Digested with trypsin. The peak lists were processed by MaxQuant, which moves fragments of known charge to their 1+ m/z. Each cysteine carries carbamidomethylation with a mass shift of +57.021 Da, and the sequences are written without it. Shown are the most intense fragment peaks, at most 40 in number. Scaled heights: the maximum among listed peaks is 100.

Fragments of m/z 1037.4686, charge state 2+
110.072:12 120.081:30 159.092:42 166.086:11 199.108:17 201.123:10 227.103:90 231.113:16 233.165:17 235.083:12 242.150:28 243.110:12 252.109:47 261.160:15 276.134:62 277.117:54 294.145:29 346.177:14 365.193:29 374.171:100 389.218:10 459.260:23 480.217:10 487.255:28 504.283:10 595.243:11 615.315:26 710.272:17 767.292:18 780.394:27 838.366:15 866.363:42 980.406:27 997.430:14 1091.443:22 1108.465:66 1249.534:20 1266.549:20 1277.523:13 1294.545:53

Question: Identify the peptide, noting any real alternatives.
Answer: NHIDDDGVNQWPEFLQF (prob. 99%)

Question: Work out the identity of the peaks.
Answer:
* 110.072 = immonium H
* 120.081 = immonium F
* 159.092 = immonium W
* 166.086 = y1
* 199.108 = int. PE-CO
* 227.103 = int. PE
* 233.165 = int. FL-CO
* 235.083 = b2-NH3
* 242.150 = int. LQ
* 243.110 = int. NQ
* 252.109 = b2
* 261.160 = int. FL
* 276.134 = y2-H2O
* 277.117 = y2-NH3
* 294.145 = y2
* 365.193 = b3
* 374.171 = int. PEF
* 389.218 = y3-H2O
* 480.217 = b4
* 487.255 = int. PEFL
* 595.243 = b5
* 615.315 = int. PEFLQ
* 710.272 = b6
* 767.292 = b7
* 780.394 = y6
* 838.366 = a8
* 866.363 = b8
* 980.406 = b9
* 1091.443 = b10-NH3
* 1108.465 = b10
* 1266.549 = a11
* 1277.523 = b11-NH3
* 1294.545 = b11

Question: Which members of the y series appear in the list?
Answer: y1, y2 and y6.

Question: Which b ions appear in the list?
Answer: b2, b3, b4, b5, b6, b7, b8, b9, b10 and b11.